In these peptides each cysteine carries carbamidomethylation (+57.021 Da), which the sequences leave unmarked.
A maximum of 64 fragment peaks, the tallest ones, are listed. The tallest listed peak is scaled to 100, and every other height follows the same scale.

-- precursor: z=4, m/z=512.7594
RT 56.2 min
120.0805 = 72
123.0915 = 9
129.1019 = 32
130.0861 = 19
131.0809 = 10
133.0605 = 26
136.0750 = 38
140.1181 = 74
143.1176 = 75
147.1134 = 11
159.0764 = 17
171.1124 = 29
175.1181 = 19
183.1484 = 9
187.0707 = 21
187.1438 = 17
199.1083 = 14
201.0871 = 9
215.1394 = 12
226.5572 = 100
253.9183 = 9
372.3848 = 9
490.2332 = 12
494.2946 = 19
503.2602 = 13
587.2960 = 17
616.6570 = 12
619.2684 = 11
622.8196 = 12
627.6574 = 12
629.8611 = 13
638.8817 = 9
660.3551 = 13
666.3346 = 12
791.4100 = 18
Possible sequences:
1. KTMEINPENSIMDELRK (prob. 90%)
Modified residues: none; Monoisotopic mass: 2047.0078 Da; Matched intensity: 13%; Bond coverage: 4 of 16; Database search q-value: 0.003; Residues whose order the peaks leave open: K1-E4, I5-N6, P7-I11, M12-R16
Ions assigned:
  129.1019 y1-H2O
  130.0861 y1-NH3
  791.4100 y6
  490.2332 b4
  666.3346 y11++
  147.1134 y1

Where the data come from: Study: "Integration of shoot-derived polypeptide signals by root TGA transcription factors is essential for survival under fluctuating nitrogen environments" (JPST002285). Species sampled: Arabidopsis thaliana. Protease for the digest: trypsin. Spectra from Orbitrap Exploris 480, fragmentation method HCD.